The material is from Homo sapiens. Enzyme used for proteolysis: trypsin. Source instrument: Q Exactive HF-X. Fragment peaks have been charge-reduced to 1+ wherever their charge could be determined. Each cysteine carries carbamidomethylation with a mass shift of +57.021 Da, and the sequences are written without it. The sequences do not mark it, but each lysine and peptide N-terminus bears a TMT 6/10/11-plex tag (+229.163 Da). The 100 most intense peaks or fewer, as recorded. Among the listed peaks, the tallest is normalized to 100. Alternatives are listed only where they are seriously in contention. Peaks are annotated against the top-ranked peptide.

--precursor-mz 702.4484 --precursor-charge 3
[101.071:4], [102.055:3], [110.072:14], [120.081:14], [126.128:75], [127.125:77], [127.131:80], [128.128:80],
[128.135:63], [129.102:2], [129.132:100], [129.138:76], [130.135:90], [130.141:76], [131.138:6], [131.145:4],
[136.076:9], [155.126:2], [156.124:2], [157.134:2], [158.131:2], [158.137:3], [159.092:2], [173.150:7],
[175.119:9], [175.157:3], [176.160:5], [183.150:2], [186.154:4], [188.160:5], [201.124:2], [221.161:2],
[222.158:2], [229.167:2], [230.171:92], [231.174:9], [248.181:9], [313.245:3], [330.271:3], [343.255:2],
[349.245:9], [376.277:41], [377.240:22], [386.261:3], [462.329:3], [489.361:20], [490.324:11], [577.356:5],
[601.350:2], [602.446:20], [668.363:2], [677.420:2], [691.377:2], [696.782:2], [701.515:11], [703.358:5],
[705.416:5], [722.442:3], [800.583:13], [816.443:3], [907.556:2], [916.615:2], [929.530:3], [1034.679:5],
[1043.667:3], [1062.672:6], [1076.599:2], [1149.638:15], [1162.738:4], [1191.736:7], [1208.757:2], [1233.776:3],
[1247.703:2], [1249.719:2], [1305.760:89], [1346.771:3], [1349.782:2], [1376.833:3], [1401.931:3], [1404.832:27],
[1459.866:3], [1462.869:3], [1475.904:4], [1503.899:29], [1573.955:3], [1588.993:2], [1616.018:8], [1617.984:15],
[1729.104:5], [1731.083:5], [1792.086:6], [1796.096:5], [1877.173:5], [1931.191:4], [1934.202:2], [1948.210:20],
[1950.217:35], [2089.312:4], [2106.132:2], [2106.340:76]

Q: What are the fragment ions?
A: 101.071 is imm(Q), 120.081 is imm(F), 126.128 is reporter, 127.125 is reporter, 127.131 is reporter, 128.128 is reporter, 128.135 is reporter, 129.132 is reporter, 129.138 is reporter, 130.135 is reporter, 130.141 is reporter, 131.138 is reporter, 131.145 is reporter, 201.124 is internal LS, 230.171 is cleaved tag, 231.174 is cleaved tag 13C, 349.245 is a1, 376.277 is y1, 377.240 is b1, 462.329 is a2, 489.361 is y2, 490.324 is b2, 577.356 is b3, 601.350 is internal KQD, 602.446 is y3, 677.420 is a4, 696.782 is precursor-NH3^3, 705.416 is b4, 800.583 is y5, 1034.679 is a5, 1043.667 is y7, 1062.672 is b5, 1305.760 is b7, 1376.833 is a8, 1404.832 is b8, 1475.904 is a9, 1503.899 is b9, 1616.018 is y10, 1729.104 is y11

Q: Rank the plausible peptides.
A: FLSQKQDVVLIK 99%

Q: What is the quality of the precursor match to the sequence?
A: The computed m/z is 702.4482; the error is therefore +0.2 ppm.

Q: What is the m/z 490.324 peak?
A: m/z 490.324 represents b2, namely the first 2 residues (FL), charge 1+.

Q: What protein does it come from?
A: Microtubule-actin cross-linking factor 1, isoforms 6/7 (MACF1, O94854), residues 2638 to 2649.

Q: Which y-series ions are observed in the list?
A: y1, y2, y3, y5, y7, y10 and y11.